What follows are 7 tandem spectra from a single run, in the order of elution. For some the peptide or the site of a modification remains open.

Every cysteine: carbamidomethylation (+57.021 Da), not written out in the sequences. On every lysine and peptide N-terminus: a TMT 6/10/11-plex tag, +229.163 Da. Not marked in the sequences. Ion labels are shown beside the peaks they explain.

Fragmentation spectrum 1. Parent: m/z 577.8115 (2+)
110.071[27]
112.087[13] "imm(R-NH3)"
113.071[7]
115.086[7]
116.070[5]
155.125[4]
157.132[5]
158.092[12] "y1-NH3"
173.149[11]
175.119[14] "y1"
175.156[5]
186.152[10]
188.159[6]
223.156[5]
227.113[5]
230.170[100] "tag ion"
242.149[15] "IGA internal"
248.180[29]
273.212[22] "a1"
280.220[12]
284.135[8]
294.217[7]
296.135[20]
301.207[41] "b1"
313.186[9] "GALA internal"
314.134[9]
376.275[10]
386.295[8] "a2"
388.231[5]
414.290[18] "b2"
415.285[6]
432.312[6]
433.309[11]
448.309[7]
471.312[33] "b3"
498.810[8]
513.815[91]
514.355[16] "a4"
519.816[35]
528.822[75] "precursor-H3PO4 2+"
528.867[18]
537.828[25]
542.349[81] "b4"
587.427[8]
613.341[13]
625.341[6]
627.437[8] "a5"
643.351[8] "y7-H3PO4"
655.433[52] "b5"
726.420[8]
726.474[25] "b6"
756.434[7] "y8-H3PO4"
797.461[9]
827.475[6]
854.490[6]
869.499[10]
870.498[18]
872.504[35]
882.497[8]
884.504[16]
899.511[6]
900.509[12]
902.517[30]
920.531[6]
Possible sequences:
1) AIGALASS[+79.9663]R (75%)
2) AIGALAS[+79.9663]SR (25%)

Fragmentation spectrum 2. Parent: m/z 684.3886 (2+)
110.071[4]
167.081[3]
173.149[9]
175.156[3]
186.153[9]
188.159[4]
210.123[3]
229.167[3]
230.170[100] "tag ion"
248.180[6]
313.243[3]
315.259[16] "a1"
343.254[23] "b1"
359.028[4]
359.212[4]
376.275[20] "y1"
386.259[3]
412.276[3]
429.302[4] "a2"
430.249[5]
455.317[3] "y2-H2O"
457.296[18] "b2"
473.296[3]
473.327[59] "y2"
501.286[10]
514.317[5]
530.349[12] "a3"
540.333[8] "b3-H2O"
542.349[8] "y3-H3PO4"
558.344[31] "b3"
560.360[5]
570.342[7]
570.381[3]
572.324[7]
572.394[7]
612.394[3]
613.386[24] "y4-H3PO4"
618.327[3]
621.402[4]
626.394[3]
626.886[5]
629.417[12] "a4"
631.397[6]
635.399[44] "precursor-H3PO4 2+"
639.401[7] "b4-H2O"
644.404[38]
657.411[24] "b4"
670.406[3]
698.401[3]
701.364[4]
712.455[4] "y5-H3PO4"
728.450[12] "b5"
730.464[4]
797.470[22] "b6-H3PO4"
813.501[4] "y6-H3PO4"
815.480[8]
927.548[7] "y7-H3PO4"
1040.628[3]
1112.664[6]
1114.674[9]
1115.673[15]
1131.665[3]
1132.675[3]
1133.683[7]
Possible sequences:
1) LNTVAS[+79.9663]PK (99%)
Theoretical neutral mass: 1366.7627 Da
Mass error: -0.0 ppm

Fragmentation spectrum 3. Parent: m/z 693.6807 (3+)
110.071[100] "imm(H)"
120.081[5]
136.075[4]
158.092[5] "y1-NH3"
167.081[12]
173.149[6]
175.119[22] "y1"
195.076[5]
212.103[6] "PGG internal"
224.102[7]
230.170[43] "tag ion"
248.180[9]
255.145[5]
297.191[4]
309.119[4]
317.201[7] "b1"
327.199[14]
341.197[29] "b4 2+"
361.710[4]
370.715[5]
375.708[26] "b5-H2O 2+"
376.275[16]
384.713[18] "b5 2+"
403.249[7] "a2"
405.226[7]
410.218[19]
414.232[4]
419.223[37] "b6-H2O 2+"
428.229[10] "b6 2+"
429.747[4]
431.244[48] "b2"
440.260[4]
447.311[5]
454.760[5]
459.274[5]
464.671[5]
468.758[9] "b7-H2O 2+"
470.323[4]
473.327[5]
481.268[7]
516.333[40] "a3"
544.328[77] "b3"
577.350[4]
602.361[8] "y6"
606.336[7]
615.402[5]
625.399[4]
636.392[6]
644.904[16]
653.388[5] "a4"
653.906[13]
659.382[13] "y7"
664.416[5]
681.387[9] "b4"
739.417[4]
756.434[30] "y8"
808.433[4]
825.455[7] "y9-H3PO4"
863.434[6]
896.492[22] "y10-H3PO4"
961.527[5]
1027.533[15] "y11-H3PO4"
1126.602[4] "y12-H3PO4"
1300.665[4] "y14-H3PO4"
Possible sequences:
1) SNIHSSVMAS[+79.9663]PGGLSAVR (99%)
Theoretical neutral mass: 2078.0183 Da
Mass error: +1.0 ppm

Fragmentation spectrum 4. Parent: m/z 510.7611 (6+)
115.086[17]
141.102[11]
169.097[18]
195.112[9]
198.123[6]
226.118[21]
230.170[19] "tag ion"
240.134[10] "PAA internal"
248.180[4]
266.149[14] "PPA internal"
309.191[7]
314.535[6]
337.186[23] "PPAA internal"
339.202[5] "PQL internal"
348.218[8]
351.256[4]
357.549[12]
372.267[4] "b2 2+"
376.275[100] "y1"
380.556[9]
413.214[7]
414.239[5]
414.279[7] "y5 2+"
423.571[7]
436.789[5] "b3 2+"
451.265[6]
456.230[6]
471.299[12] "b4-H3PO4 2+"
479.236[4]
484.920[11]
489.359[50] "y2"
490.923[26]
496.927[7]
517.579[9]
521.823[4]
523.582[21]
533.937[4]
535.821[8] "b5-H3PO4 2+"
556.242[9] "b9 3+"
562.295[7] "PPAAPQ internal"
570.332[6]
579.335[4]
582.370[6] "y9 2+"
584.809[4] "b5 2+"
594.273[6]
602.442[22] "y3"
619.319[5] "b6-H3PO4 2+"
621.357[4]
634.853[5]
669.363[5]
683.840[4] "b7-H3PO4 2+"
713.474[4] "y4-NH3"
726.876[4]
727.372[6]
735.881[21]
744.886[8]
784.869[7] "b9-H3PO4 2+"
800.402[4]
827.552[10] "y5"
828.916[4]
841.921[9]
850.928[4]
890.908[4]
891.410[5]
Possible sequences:
1) KRES[+79.9663]ES[+79.9663]ESDETPPAAPQLIK (65%)
2) KRES[+79.9663]ESESDET[+79.9663]PPAAPQLIK (25%)
3) KRES[+79.9663]ESES[+79.9663]DETPPAAPQLIK (5%)

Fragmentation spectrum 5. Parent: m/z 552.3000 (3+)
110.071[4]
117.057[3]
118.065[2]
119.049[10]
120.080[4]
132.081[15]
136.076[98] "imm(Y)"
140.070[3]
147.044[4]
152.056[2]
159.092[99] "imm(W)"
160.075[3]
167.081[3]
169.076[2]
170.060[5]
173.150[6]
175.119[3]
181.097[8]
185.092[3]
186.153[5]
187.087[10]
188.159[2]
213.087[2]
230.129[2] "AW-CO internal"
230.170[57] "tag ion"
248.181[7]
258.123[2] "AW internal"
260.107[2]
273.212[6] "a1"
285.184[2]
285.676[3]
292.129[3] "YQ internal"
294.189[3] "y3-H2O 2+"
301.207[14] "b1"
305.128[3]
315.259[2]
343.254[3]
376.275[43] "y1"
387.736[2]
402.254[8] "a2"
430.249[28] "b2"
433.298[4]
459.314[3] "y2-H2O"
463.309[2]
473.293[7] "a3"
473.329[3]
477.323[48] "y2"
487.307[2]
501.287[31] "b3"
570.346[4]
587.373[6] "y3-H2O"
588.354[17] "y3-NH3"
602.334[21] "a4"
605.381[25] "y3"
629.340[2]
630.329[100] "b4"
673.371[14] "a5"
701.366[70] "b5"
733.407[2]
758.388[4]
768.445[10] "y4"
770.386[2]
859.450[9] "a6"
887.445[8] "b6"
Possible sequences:
1) AEAEAWYQTK (99%)
Theoretical neutral mass: 1653.8768 Da
Mass error: +0.8 ppm

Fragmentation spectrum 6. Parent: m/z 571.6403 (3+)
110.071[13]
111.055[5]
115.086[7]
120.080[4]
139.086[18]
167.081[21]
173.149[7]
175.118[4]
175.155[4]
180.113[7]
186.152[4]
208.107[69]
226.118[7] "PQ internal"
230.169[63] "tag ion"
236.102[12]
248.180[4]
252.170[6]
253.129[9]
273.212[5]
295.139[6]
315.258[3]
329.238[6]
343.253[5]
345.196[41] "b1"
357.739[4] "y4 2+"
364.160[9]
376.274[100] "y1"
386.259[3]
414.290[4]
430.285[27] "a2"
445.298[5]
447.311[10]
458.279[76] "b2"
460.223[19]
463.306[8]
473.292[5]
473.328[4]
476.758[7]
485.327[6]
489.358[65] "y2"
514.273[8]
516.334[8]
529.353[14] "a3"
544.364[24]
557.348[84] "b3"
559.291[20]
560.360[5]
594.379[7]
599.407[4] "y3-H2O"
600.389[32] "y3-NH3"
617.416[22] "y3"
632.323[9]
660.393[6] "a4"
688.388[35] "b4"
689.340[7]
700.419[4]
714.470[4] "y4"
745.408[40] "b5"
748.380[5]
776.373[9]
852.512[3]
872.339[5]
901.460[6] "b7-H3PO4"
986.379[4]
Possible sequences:
1) DLVMGSS[+79.9663]PQLK (80%)
2) DLVMGS[+79.9663]SPQLK (15%)

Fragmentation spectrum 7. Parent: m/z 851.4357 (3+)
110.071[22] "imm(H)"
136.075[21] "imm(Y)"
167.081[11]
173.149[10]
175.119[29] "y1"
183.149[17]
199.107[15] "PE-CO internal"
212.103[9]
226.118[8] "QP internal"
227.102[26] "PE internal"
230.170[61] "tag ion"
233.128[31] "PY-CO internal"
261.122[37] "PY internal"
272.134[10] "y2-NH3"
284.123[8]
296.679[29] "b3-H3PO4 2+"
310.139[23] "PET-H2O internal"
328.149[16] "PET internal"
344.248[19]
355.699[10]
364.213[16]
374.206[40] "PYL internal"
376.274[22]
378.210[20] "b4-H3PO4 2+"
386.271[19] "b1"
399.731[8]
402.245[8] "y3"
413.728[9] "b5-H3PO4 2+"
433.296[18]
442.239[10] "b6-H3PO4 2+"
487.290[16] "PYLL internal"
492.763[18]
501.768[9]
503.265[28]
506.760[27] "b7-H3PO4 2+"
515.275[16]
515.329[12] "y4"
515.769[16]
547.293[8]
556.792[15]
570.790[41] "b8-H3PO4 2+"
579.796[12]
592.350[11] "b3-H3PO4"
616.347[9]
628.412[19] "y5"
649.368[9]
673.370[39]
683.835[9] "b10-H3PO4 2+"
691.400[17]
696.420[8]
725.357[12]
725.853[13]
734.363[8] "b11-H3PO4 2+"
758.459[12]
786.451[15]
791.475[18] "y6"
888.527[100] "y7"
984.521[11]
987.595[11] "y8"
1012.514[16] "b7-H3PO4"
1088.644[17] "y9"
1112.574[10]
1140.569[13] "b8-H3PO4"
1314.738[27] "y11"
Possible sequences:
1) RHS[+79.9663]YAGEQPETVPYLLLNR (99%)
Theoretical neutral mass: 2551.2787 Da
Mass error: +2.6 ppm

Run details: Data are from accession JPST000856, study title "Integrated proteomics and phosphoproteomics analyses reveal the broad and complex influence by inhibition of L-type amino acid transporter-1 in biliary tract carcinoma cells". Taxon: Homo sapiens. Cells treated with JPH203 for 1 day; proteins digested, TMT-labelled, phosphopeptides enriched by immobilized metal affinity chromatography (IMAC) or whole proteome analysed; fractionated; LC-MS/MS on Q Exactive with MS2-based TMT quantitation. Sample conditions: strain: HuCCT1; material: biliary tract cancer cells; extract: IMAC phosphopeptide enrichment. Protease used: trypsin. What were the spectra measured on? Q Exactive.